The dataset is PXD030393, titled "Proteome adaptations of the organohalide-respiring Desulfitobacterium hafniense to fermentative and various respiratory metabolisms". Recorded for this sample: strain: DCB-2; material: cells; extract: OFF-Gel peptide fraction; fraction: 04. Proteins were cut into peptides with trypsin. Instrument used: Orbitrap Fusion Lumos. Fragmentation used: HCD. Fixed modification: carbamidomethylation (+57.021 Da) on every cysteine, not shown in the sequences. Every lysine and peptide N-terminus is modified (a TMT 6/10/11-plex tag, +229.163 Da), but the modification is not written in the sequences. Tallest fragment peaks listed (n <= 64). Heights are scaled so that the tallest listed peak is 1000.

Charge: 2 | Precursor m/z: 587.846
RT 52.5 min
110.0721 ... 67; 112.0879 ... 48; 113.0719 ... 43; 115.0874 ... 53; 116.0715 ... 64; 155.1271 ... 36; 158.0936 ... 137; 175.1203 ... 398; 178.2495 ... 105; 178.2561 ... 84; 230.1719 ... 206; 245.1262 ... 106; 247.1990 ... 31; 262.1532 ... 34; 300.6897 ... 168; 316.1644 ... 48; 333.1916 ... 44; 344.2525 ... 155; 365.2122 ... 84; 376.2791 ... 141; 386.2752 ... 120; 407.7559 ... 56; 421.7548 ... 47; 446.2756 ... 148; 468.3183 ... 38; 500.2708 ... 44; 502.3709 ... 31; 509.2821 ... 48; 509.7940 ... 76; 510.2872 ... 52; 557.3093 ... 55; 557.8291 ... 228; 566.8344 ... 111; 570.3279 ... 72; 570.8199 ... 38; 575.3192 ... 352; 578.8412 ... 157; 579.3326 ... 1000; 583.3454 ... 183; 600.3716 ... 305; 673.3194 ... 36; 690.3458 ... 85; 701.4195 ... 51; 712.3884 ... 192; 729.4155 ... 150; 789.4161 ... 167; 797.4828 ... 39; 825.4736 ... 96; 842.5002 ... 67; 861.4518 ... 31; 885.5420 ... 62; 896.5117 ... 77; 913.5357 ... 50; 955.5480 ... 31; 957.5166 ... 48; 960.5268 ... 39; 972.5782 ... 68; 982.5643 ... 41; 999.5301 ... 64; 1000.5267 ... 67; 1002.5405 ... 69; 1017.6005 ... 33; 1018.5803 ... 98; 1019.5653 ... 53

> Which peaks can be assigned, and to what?
imm R-NH3 112.0879; y1-NH3 158.0936; y1 175.1203; tag ion 230.1719; y2-NH3 245.1262; y2 262.1532; y3-NH3 316.1644; y3 333.1916; b4++ 365.2122; b1 386.2752; b5++ 421.7548; y4 446.2756; b2-NH3 468.3183; y5-H2O 557.3093; y5 575.3192; prec-H2O++ 578.8412; prec-NH3++ 579.3326; b3-NH3 583.3454; b3 600.3716; y6-NH3 673.3194; y6 690.3458; a4 701.4195; b4-NH3 712.3884; b4 729.4155; y7 789.4161; b5-NH3 825.4736; b5 842.5002; a6 885.5420; b6-NH3 896.5117; b6 913.5357; b7-H2O 982.5643

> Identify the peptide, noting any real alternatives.
RVDELASR
Certainty: 0.99
Other possibilities: none

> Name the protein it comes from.
NADH-quinone oxidoreductase subunit C (nuoC, B8FRK5), residues 10 to 17.

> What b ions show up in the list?
b1, b3, b4, b5 and b6.

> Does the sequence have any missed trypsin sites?
1, after R1.